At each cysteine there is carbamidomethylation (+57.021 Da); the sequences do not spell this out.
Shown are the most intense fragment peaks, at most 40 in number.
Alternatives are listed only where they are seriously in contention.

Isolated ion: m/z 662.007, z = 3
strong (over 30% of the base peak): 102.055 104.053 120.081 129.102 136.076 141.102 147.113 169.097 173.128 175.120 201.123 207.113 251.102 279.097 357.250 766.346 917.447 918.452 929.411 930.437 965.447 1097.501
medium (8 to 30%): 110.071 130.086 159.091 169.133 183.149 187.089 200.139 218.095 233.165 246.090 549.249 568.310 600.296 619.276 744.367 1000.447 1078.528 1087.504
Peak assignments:
y1	147.113
y1-H2O	129.102
immonium E	102.055
y1-NH3	130.086
Sequences that fit:
1. LQCVPNPELLQTEDSLK | about even
2. TFHSQLLRPSDYVYEK via the M+1 peak | less likely
The evidence is split between these peptides.
Measured neutral mass: 1982.999 Da
Further peaks fit a co-eluting peptide: TVTNAVVTVPAYFNDSQR, 3+, precursor 661.34. Ions: y1 175.120, b2 201.123, y5 619.276, y6 766.346, y7 929.411, y8 1000.447, y9 1097.501

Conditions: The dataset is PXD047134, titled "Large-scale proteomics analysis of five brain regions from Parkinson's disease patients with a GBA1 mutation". Sample organism: Homo sapiens. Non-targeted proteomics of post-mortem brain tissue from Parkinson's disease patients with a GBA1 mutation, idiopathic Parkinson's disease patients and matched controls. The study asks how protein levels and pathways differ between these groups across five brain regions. Tissue lysed in 5% SDS, S-Trap digestion with trypsin, nanoUPLC C18 (T3 HSS) 150 min gradient, Q Exactive HFX, data-dependent acquisition Top20. Sample conditions: material: brain tissue; clinical group: idiopathic Parkinson's disease. Proteolysis was carried out with trypsin. Fragmentation method: HCD.